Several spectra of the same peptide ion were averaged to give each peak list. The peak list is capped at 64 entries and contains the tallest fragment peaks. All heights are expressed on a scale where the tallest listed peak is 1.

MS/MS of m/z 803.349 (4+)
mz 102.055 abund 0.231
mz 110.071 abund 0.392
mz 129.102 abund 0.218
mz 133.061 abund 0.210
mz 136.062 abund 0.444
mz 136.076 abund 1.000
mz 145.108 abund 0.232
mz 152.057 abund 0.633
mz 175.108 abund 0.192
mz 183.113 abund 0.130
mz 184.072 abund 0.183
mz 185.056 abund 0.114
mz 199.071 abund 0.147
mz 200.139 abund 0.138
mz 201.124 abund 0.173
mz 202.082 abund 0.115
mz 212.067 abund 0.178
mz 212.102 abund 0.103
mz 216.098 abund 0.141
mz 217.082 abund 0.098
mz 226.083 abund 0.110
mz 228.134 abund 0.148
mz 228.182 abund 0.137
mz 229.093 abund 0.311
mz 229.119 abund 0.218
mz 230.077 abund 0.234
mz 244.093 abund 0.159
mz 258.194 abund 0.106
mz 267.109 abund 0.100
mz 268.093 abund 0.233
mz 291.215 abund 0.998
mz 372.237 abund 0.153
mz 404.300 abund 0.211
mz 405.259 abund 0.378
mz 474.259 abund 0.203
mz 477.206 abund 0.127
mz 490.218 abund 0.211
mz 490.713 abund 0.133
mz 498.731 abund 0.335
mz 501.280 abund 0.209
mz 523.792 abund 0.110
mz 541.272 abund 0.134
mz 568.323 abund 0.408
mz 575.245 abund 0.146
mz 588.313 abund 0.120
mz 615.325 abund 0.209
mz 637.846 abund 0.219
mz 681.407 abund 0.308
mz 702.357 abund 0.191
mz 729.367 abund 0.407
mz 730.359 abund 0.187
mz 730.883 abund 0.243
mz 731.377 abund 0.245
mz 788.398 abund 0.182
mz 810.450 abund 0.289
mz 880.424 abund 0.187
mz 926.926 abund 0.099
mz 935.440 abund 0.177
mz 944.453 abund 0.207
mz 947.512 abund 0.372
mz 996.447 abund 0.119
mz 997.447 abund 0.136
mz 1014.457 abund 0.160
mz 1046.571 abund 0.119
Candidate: [iTRAQ4plex]-INENNTS[Phospho]DIES[Phospho]DNGEVEVHEIYNK[iTRAQ4plex]
Conf.: more likely than not
Other contenders: [iTRAQ4plex]-INENNT[Phospho]SDIES[Phospho]DNGEVEVHEIYNK[iTRAQ4plex] (less likely)
The site of the modification is ambiguous.
Marked peaks (top candidate): 102.055 -> imm(E), 110.071 -> imm(H), 136.076 -> imm(Y), 145.108 -> tag ion, 201.124 -> int DI-CO, 202.082 -> int DN-CO, 216.098 -> int NT, 226.083 -> int NE-H2O, 229.093 -> int NN, 229.119 -> int DI, 230.077 -> int DN, 244.093 -> int NE, 258.194 -> b1, 267.109 -> int HE, 291.215 -> y1, 372.237 -> b2, 405.259 -> y2, 474.259 -> y6²⁺, 501.280 -> b3, 523.792 -> y7²⁺, 568.323 -> y3, 588.313 -> y8²⁺, 615.325 -> b4, 637.846 -> y9²⁺, 681.407 -> y4, 729.367 -> b5, 730.359 -> b5+i, 730.883 -> y11²⁺, 731.377 -> y11²⁺+i, 810.450 -> y5, 944.453 -> y15-H3PO4²⁺, 947.512 -> y6, 1014.457 -> b8-H3PO4, 1046.571 -> y7

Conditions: The sample was obtained from Plasmodium falciparum. MS2 fragmentation method: HCD.